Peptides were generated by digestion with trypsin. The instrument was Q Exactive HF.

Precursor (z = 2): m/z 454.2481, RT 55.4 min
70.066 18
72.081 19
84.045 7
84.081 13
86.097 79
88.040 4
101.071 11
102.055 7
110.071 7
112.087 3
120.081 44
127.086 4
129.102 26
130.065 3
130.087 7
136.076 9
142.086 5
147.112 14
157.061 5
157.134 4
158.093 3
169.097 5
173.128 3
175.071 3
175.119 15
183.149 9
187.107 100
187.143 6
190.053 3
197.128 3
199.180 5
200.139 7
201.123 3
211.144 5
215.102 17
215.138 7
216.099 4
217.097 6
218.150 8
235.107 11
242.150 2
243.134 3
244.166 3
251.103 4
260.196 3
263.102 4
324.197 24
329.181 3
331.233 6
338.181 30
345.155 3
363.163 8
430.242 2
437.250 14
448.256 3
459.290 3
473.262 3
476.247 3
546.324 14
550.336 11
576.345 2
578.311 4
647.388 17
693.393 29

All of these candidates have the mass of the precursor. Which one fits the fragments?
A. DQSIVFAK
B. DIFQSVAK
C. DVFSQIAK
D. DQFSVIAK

Best fit: C
b and y ions that find a matching peak: 2 for A, 2 for B, 7 for C and 3 for D.

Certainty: near certain
Assigned peaks:
72.081 immonium V
84.045 immonium Q-NH3
84.081 immonium K-NH3
86.097 immonium L/I
88.040 a1
101.071 immonium Q
120.081 immonium F
129.102 y1-H2O
130.087 y1-NH3
147.112 y1
187.107 a2
200.139 y2-H2O
201.123 y2-NH3
215.102 b2
216.099 internal SQ
217.097 internal FS-H2O
218.150 y2
235.107 internal FS
242.150 internal QI
329.181 internal SQI
331.233 y3
345.155 internal FSQ-H2O
363.163 internal FSQ
459.290 y4
476.247 internal FSQI
546.324 y5
693.393 y6